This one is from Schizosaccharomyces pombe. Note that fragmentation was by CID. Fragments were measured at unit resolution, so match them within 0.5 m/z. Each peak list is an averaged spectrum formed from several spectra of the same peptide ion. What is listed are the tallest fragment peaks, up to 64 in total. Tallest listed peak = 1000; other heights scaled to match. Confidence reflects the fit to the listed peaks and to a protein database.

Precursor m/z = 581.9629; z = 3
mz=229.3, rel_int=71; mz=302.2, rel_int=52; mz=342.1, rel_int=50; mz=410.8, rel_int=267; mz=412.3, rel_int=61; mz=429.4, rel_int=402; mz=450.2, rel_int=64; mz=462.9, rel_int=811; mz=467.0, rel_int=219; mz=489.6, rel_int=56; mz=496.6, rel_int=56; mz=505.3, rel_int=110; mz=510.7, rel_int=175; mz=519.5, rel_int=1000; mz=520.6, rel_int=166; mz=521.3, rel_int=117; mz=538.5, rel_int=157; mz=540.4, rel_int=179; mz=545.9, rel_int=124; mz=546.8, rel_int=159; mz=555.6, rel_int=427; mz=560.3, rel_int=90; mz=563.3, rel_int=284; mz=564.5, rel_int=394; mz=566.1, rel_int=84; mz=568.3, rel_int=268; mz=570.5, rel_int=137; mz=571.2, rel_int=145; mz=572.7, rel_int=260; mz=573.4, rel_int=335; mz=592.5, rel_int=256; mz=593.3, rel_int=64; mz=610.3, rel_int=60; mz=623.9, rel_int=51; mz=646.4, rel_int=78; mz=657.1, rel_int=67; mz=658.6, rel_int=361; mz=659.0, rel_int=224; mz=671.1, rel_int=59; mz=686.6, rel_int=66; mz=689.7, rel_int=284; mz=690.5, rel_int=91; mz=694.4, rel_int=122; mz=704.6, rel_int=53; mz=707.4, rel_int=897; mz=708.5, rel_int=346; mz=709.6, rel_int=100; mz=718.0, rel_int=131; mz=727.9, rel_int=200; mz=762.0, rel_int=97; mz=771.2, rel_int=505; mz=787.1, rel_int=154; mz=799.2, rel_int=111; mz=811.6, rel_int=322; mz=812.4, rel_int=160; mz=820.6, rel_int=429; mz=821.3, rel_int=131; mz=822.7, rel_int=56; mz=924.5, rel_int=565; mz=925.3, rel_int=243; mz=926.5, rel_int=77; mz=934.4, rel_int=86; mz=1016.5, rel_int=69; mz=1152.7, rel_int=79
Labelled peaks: 429.4 -> y4; 592.5 -> y5 +Y; 707.4 -> y6 +D; 820.6 -> y7 +L; 410.8 -> y7^2; 811.6 -> b6; 924.5 -> b7 +L; 462.9 -> b7^2; 519.5 -> b8^2 +L; 1152.7 -> b9 +D; 658.6 -> b10^2 +Y; 771.2 -> b12^2 +PQ; 412.3 -> y4-17; 657.1 -> y11-18^2; 646.4 -> b5-18; 510.7 -> b8-18^2; 762.0 -> b12-18^2; 708.5 -> y6 isotope; 812.4 -> b6 isotope
Match: HLYYSFLLDYPQGK
Assignment confidence: confident
Alternative assignments: n/a
PTMs: none; Molecular formula: C85H118N18O22; Protein: U3 small nucleolar RNA-associated protein 20 (utp20, O60055); Taxon: Schizosaccharomyces pombe; Stretches of unproven order: H1-F6, P11-Q12, G13-K14